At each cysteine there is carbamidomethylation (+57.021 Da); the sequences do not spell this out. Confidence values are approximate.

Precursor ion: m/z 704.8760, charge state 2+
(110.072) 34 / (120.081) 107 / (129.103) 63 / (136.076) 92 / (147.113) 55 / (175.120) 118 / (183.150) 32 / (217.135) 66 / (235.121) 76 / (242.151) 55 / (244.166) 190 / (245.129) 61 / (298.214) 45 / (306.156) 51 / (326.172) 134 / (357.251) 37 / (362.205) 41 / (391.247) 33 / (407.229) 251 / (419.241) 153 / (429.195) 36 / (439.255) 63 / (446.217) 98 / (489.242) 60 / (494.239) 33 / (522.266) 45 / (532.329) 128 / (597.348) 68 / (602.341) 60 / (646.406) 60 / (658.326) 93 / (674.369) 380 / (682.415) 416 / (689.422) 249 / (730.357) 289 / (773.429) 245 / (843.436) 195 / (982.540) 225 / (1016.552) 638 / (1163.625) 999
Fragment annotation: {"175.120": "y1", "419.241": "y3", "730.357": "b6", "843.436": "b7", "120.081": "immonium F"}
ID: ERPTVM(ox)LFPFR
Match probability: 65%
Precursor neutral mass: 1407.737 Da

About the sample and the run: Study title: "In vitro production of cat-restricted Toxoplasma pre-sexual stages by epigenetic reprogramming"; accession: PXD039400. The study's record names Homo sapiens and Toxoplasma gondii RH. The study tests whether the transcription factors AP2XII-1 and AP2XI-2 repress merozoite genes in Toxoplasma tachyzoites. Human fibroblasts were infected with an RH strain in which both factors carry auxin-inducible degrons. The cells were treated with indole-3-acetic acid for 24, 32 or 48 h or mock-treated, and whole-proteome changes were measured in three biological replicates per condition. Experimental condition: strain: RH AP2XII-1 mAID / AP2XI-2 mAID; material: infected human foreskin fibroblast cells; genotype: AP2XII-1 and AP2XI-2 conditional double knockdown (auxin-inducible degron); treatment: indole-3-acetic acid (AP2 depletion); time: 48 h; medium: DMEM with 10% fetal bovine serum. For digestion, trypsin was used. The instrument used was Q Exactive HF.